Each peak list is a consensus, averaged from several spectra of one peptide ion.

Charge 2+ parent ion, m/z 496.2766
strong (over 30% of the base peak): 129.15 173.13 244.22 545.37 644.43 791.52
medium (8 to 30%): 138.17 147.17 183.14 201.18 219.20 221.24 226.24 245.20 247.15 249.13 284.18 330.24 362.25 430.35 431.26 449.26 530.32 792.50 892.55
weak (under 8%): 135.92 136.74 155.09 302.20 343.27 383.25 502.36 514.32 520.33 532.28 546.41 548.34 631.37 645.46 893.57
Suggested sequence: VTFVDSVPK
Estimated confidence: 0.99
Mods: none
Elemental formula: C46H74N10O14
Theoretical neutral mass: 990.5386 Da
Assigned peaks: y2 (244.22), a2 (173.13), y7 (791.52), y1-18 (129.15), y6 (644.43), y5 (545.37), b2 (201.18), y8 (892.55), y2-18 (226.24), y4 (430.35), y7+i (792.50), b2-18 (183.14), b3-18 (330.24), y1 (147.17), y6+i (645.46), y8+i (893.57), b6-18 (631.37), y5+i (546.41), y3 (343.27)

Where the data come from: Organism: Zea mays. Fragmentation technique: HCD. Expect fragment mass errors of up to 0.5 m/z.